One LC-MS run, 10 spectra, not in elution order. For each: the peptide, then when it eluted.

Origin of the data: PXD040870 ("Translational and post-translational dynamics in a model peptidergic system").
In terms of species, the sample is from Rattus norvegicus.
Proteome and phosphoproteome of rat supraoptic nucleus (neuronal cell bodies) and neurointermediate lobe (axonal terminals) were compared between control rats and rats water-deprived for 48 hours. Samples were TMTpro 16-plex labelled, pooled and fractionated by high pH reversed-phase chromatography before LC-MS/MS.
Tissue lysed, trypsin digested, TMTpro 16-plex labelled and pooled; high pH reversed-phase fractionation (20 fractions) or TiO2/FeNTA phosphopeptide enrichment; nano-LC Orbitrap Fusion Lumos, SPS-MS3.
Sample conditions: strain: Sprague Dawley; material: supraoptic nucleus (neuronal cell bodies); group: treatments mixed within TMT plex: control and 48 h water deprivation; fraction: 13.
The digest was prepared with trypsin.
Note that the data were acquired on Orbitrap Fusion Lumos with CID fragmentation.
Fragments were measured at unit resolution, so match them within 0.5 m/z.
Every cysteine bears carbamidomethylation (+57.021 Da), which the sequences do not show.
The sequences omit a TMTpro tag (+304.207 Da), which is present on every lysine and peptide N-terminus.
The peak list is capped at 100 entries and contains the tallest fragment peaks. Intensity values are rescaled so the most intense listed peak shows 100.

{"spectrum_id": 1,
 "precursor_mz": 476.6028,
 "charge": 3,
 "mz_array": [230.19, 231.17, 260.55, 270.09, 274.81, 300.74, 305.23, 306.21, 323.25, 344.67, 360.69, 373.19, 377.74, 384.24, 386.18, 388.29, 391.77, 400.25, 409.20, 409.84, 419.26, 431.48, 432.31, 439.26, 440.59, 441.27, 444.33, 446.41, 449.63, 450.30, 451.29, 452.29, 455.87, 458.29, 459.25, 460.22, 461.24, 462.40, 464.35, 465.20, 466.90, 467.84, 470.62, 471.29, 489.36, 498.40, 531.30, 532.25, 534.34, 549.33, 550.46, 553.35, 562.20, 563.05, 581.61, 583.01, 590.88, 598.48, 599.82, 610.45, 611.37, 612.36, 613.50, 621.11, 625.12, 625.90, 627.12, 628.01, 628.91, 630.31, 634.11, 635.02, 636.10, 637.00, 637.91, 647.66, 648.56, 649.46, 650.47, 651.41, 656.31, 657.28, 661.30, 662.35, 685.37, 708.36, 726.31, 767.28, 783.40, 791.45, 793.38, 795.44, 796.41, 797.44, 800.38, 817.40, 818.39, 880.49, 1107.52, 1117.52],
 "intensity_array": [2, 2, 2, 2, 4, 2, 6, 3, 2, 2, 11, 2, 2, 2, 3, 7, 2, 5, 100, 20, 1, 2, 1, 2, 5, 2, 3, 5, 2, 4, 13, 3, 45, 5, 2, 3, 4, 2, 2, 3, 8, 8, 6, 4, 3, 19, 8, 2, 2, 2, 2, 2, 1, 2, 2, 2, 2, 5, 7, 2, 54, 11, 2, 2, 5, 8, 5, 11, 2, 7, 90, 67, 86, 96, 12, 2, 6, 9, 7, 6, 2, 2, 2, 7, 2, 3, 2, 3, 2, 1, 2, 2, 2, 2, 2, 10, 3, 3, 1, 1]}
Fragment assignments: 451.29 = y1+, 611.37 = y2+, 880.49 = y5+, 461.24 = b1+, 817.40 = b5+, 409.20 = b5++, 489.36 = b6++, 708.36 = y3-H2O+, 531.30 = b2-NH3+, 452.29 = y1+ 13C, 532.25 = b2-NH3+ 13C, 612.36 = y2+ 13C, 818.39 = b5+ 13C
Putative peptide: RSPGDCK (prob. 99%)
Recorded at 22.8 min

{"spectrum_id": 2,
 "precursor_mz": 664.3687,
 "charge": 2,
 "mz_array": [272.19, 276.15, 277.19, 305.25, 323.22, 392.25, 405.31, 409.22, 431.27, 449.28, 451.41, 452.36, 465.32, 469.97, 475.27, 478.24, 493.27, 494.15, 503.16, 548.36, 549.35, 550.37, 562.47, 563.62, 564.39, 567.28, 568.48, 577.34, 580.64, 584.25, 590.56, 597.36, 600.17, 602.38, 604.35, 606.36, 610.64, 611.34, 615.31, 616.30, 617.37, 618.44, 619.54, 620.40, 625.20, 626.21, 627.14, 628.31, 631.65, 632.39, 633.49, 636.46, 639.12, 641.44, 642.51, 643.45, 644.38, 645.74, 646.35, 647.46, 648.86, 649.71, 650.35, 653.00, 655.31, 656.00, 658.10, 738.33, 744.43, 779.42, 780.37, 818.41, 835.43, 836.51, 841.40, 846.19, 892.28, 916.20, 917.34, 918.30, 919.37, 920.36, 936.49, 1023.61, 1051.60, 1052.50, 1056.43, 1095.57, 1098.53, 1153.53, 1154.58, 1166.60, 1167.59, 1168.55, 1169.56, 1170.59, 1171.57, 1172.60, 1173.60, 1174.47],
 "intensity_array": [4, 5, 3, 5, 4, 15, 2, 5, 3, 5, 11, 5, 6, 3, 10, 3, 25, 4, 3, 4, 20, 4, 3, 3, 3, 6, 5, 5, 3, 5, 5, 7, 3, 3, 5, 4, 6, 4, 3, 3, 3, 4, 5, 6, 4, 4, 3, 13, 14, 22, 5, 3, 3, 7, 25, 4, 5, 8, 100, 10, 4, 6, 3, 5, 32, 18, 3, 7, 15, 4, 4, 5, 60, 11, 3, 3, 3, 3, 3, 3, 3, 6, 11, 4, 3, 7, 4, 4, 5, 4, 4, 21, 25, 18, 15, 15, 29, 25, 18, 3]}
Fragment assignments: 276.15 = y2+, 584.25 = y5+, 738.33 = y7+, 835.43 = y8+, 936.49 = y9+, 392.25 = b1+, 493.27 = b2+, 744.43 = b5+, 841.40 = b6+, 1052.50 = b8+, 1153.53 = b9+, 567.28 = y5-NH3+, 818.41 = y8-NH3+, 475.27 = b2-H2O+, 465.32 = a2+, 655.31 = precursor-H2O++, 494.15 = b2+ 13C, 836.51 = y8+ 13C
Putative peptide: STPPGPPNTR (prob. 99%)
Recorded at 33.9 min

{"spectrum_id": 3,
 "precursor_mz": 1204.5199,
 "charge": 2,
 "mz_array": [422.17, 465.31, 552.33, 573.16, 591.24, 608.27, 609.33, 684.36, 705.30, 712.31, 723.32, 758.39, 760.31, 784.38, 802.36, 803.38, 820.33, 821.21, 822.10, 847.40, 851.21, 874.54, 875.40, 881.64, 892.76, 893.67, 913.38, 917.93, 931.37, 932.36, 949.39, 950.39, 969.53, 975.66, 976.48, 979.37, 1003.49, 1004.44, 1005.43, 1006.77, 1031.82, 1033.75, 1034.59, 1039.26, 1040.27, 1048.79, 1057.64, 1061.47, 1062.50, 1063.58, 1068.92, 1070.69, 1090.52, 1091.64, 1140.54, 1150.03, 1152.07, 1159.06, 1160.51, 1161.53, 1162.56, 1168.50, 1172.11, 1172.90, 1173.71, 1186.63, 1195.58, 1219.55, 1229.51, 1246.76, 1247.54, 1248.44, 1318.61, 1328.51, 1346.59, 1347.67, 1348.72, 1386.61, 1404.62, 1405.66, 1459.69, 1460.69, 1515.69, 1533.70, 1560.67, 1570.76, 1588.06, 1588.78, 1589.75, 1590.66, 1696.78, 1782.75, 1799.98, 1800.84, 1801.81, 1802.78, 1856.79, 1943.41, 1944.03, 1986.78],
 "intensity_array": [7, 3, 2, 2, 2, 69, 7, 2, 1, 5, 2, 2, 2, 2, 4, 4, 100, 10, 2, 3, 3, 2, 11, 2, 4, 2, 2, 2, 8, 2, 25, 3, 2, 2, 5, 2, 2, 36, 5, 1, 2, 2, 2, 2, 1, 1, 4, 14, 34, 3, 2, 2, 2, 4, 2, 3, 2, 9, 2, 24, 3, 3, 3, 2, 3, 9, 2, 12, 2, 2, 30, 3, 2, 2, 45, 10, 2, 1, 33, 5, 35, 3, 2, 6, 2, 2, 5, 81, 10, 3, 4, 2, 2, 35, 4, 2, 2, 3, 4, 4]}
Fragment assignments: 422.17 = y3+, 608.27 = y5+, 723.32 = y6+, 820.33 = y7+, 949.39 = y8+, 1062.50 = y9+, 1161.53 = y10+, 1404.62 = y12+, 1533.70 = y13+, 1696.78 = y14+, 1856.79 = y15+, 465.31 = b1+, 552.33 = b2+, 712.31 = b3+, 875.40 = b4+, 1004.44 = b5+, 1061.47 = b6+, 1247.54 = b7+, 1346.59 = b8+, 1459.69 = b9+, 1588.78 = b10+, 1800.84 = b12+, 1986.78 = b14+, 591.24 = y5-NH3+, 802.36 = y7-H2O+, 803.38 = y7-NH3+, 931.37 = y8-H2O+, 1229.51 = b7-H2O+, 1570.76 = b10-H2O+, 684.36 = a3+, 847.40 = a4+, 976.48 = a5+, 1219.55 = a7+, 1318.61 = a8+, 1560.67 = a10+, 1195.58 = precursor-H2O++, 609.33 = y5+ 13C, 821.21 = y7+ 13C, 950.39 = y8+ 13C, 1005.43 = b5+ 13C, 1063.58 = y9+ 13C, 1162.56 = y10+ 13C, 1248.44 = b7+ 13C, 1405.66 = y12+ 13C, 1460.69 = b9+ 13C, 1589.75 = b10+ 13C, 1801.81 = b12+ 13C
Putative peptide: CSCYEGWVLEPDGESCR (prob. 99%)
Recorded at 95.1 min

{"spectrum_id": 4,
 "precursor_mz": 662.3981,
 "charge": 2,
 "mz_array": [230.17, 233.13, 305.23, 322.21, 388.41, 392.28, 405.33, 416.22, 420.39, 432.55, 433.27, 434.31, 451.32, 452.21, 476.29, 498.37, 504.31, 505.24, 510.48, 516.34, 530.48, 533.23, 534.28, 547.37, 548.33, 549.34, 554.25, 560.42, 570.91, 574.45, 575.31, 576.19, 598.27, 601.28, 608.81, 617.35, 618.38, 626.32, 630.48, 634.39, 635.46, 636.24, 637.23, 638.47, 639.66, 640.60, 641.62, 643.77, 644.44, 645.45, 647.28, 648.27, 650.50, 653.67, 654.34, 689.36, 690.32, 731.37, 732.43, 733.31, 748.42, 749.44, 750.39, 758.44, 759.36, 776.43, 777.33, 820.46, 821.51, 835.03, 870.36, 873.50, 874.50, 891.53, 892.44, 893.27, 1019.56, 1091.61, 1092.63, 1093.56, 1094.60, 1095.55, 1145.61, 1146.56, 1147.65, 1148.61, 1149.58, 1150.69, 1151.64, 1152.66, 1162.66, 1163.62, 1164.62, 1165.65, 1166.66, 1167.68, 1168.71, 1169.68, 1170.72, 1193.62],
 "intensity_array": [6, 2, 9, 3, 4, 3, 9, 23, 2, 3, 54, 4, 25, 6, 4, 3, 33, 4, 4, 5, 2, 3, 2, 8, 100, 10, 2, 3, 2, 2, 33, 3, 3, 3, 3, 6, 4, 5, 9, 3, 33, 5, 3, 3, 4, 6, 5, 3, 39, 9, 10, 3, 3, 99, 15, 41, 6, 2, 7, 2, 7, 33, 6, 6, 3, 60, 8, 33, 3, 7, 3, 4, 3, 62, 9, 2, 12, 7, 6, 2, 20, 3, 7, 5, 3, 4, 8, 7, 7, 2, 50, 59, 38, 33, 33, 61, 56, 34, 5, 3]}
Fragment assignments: 451.32 = y1+, 548.33 = y2+, 635.46 = y3+, 749.44 = y4+, 820.46 = y5+, 891.53 = y6+, 433.27 = b1+, 504.31 = b2+, 575.31 = b3+, 689.36 = b4+, 776.43 = b5+, 530.48 = y2-H2O+, 617.35 = y3-H2O+, 731.37 = y4-H2O+, 732.43 = y4-NH3+, 758.44 = b5-H2O+, 405.33 = a1+, 476.29 = a2+, 547.37 = a3+, 748.42 = a5+, 653.67 = precursor-H2O++, 654.34 = precursor-NH3++, 452.21 = y1+ 13C, 505.24 = b2+ 13C, 549.34 = y2+ 13C, 576.19 = b3+ 13C, 690.32 = b4+ 13C, 733.31 = y4-NH3+ 13C, 750.39 = y4+ 13C, 777.33 = b5+ 13C, 821.51 = y5+ 13C, 892.44 = y6+ 13C
Putative peptide: QAANSPK (prob. 99%)
Recorded at 30.2 min

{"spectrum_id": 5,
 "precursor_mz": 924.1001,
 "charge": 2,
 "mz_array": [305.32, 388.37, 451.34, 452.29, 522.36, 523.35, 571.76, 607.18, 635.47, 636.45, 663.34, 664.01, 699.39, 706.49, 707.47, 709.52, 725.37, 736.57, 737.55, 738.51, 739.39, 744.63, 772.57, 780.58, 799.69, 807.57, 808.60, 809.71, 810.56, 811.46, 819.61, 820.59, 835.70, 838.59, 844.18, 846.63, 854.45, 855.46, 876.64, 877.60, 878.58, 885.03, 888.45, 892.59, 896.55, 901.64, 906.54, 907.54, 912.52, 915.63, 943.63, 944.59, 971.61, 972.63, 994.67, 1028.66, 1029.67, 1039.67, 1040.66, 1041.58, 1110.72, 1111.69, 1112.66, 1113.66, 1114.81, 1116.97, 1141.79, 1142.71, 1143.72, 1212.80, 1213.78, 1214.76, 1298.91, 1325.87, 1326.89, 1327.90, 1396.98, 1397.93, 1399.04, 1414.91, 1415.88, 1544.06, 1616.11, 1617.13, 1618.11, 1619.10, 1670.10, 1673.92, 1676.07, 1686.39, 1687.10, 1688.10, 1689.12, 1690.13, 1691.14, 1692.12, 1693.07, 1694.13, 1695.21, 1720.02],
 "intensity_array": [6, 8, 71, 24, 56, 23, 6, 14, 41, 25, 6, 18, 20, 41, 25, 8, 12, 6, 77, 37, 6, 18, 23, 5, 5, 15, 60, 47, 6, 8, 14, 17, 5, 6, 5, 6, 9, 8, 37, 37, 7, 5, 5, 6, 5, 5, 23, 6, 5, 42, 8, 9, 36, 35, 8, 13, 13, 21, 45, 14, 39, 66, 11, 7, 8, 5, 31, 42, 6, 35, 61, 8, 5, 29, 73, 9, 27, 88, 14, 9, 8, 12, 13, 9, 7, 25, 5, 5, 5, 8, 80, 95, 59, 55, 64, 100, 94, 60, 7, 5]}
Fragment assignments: 451.34 = y1+, 522.36 = y2+, 635.47 = y3+, 706.49 = y4+, 819.61 = y5+, 876.64 = y6+, 1039.67 = y7+, 1110.72 = y8+, 737.55 = b1+, 808.60 = b2+, 971.61 = b3+, 1028.66 = b4+, 1141.79 = b5+, 1212.80 = b6+, 607.18 = b6++, 1325.87 = b7+, 1396.98 = b8+, 709.52 = a1+, 780.58 = a2+, 943.63 = a3+, 452.29 = y1+ 13C, 523.35 = y2+ 13C, 738.51 = b1+ 13C
Putative peptide: KAYGLALAK (prob. 99%)
Recorded at 80.6 min

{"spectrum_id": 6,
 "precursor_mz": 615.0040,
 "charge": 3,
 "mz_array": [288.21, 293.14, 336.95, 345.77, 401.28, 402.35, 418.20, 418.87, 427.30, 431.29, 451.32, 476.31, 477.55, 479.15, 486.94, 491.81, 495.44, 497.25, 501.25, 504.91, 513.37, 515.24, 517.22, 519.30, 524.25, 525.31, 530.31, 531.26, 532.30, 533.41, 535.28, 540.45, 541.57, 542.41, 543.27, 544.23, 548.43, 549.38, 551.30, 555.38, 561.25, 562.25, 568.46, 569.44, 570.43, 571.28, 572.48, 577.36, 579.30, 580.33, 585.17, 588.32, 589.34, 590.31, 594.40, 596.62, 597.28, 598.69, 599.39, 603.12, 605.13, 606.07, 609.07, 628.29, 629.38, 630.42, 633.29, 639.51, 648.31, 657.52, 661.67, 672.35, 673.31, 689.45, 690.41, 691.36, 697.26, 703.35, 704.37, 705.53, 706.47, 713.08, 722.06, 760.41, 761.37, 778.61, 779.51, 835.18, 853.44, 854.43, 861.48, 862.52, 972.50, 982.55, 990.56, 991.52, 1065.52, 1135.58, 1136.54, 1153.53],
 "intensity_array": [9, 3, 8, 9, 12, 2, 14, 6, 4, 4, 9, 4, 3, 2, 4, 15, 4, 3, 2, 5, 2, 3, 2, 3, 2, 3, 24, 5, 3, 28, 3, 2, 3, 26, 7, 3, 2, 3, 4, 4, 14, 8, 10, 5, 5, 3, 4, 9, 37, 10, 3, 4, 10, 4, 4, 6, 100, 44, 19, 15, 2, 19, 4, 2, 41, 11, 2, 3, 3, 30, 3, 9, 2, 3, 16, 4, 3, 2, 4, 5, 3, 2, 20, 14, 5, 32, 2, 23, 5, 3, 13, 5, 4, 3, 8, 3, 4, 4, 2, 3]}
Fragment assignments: 288.21 = y2+, 401.28 = y3+, 530.31 = y4+, 629.38 = y5+, 760.41 = y6+, 861.48 = y7+, 431.29 = y7++, 990.56 = y8+, 1153.53 = y9+, 577.36 = y9++, 476.31 = b2+, 589.34 = b3+, 690.41 = b4+, 345.77 = b4++, 853.44 = b5+, 982.55 = b6+, 491.81 = b6++, 542.41 = b7++, 657.52 = b9++, 722.06 = b10++, 778.61 = b11++, 835.18 = b12++, 568.46 = y9-H2O++, 672.35 = b4-H2O+, 533.41 = b7-H2O++, 598.69 = b8-H2O++, 402.35 = y3+ 13C, 531.26 = y4+ 13C, 590.31 = b3+ 13C, 630.42 = y5+ 13C, 673.31 = b4-H2O+ 13C, 691.36 = b4+ 13C, 761.37 = y6+ 13C, 854.43 = b5+ 13C, 862.52 = y7+ 13C, 991.52 = y8+ 13C
Putative peptide: GNITYETMVEILR (prob. 99%)
Recorded at 117.0 min

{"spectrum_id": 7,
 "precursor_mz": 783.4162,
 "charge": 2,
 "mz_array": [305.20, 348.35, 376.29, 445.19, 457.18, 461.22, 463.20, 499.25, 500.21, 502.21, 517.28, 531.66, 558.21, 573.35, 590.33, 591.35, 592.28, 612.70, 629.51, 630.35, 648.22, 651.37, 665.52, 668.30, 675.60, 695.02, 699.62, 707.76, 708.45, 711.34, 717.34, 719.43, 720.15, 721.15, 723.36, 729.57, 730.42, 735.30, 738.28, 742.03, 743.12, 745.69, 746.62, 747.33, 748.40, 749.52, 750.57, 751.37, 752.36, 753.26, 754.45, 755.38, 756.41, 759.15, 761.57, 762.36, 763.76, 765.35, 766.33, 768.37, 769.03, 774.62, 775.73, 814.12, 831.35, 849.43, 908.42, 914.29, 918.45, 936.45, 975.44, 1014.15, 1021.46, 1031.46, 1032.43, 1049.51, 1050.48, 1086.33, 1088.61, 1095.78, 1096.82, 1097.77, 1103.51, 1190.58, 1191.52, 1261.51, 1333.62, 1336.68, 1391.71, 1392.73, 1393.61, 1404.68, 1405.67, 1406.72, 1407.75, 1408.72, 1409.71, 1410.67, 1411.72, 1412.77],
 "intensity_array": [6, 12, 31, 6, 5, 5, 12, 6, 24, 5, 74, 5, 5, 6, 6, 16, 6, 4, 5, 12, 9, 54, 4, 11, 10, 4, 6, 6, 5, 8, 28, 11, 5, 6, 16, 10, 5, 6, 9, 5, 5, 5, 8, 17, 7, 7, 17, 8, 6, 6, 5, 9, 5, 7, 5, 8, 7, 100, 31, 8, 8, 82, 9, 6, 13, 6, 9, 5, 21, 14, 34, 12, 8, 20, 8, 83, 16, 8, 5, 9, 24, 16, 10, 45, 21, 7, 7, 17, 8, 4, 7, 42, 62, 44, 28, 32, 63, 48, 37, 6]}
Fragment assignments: 517.28 = y5+, 831.35 = y8+, 975.44 = y10+, 1103.51 = y11+, 1190.58 = y12+, 376.29 = b1+, 463.20 = b2+, 591.35 = b3+, 648.22 = b4+, 735.30 = b5+, 849.43 = b6+, 936.45 = b7+, 1049.51 = b8+, 1391.71 = b12+, 499.25 = y5-H2O+, 500.21 = y5-NH3+, 445.19 = b2-H2O+, 573.35 = b3-H2O+, 1031.46 = b8-H2O+, 348.35 = a1+, 908.42 = a7+, 630.35 = y6+ or b4-H2O+, 717.34 = y7+ or b5-H2O+, 918.45 = y9+ or b7-H2O+, 774.62 = precursor-H2O++, 592.28 = b3+ 13C, 1050.48 = b8+ 13C, 1191.52 = y12+ 13C, 1392.73 = b12+ 13C
Putative peptide: ASQGSNSLPSSAR (prob. 99%)
Recorded at 34.1 min

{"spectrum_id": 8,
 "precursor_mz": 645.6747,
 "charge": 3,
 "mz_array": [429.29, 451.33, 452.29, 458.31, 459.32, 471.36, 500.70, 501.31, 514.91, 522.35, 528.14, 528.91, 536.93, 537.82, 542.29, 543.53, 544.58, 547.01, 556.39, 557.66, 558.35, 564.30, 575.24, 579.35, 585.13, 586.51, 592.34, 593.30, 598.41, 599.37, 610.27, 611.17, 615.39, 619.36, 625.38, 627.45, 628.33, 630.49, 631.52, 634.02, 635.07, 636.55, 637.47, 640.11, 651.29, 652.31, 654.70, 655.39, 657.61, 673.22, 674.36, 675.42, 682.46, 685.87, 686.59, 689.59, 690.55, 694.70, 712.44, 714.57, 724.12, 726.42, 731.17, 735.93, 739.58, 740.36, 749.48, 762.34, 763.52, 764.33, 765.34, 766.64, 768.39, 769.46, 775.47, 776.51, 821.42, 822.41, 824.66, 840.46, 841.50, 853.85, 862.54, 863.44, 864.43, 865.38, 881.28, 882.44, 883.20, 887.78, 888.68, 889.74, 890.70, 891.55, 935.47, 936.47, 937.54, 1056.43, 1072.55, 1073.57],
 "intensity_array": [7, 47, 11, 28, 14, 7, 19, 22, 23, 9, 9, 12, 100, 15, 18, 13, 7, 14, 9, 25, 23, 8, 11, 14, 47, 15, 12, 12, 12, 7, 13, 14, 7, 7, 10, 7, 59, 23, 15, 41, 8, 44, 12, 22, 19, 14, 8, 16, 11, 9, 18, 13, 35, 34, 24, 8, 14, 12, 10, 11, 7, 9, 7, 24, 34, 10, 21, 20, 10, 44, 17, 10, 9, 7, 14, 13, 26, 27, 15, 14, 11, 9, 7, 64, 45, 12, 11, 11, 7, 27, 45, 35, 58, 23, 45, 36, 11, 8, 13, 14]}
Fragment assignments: 458.31 = y4+, 674.36 = y6+, 821.42 = y7+, 935.47 = y8+, 1072.55 = y9+, 536.93 = y9++, 586.51 = y10++, 651.29 = b3+, 764.33 = b4+, 863.44 = b5+, 500.70 = b6++, 739.58 = b10++, 824.66 = b12++, 765.34 = b4+ 13C, 864.43 = b5+ 13C
Putative peptide: ACDLVHNFTDAVIR (prob. 99%)
Recorded at 100.9 min

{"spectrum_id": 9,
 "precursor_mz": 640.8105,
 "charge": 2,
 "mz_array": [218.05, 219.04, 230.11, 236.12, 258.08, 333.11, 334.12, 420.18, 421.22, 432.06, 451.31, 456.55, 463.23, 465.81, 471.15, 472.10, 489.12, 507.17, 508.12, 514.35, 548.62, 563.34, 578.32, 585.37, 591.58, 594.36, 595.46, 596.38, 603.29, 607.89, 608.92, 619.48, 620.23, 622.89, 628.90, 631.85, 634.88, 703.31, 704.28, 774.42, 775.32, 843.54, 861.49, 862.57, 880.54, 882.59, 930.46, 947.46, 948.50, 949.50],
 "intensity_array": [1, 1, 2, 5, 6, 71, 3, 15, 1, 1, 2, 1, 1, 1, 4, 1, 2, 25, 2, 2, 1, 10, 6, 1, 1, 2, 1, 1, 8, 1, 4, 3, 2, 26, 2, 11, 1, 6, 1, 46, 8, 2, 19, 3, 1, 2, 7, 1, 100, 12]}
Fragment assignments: 236.12 = y2+, 333.11 = y3+, 420.18 = y4+, 507.17 = y5+, 703.31 = y7+, 578.32 = b3+, 774.42 = b5+, 861.49 = b6+, 948.50 = b7+, 489.12 = y5-H2O+, 930.46 = b7-H2O+, 631.85 = precursor-H2O++, 421.22 = y4+ 13C, 508.12 = y5+ 13C, 704.28 = y7+ 13C, 775.32 = b5+ 13C, 862.57 = b6+ 13C, 949.50 = b7+ 13C
Putative peptide: GTDPVSSPCG (prob. 99%)
Recorded at 53.5 min

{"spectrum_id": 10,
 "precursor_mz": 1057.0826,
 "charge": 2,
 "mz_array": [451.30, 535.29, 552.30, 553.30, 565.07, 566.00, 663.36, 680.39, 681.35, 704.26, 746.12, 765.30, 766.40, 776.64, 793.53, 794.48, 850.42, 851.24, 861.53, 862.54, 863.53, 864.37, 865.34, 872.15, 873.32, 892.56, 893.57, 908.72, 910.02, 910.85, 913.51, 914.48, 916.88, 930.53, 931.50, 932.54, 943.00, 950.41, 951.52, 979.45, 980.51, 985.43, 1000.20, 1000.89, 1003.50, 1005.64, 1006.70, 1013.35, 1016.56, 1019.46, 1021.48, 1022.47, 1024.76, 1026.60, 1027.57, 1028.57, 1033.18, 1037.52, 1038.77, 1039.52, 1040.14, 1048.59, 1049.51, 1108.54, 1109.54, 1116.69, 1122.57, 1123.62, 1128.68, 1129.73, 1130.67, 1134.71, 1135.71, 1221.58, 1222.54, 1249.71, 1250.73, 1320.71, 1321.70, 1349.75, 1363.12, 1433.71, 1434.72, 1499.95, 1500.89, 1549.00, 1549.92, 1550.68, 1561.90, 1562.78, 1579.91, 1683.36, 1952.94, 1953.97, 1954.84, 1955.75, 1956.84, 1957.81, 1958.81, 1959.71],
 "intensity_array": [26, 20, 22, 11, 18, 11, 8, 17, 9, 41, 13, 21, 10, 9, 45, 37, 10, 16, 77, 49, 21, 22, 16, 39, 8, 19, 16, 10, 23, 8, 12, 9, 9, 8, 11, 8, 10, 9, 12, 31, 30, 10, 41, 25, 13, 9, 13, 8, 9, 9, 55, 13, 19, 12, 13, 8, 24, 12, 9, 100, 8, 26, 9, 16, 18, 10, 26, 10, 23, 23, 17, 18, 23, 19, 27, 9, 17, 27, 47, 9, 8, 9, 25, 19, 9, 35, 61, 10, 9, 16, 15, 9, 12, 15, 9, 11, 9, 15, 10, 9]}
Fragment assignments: 451.30 = y1+, 552.30 = y2+, 680.39 = y3+, 793.53 = y4+, 892.56 = y5+, 1005.64 = y6+, 1134.71 = y7+, 1249.71 = y8+, 535.29 = b2+, 765.30 = b4+, 864.37 = b5+, 979.45 = b6+, 1108.54 = b7+, 1221.58 = b8+, 1320.71 = b9+, 1433.71 = b10+, 663.36 = y3-NH3+, 1116.69 = y7-H2O+, 1561.90 = b11+ or y11-NH3+, 681.35 = y3+ 13C, 766.40 = b4+ 13C
Putative peptide: DDTEVDELVLQTK (prob. 99%)
Recorded at 102.5 min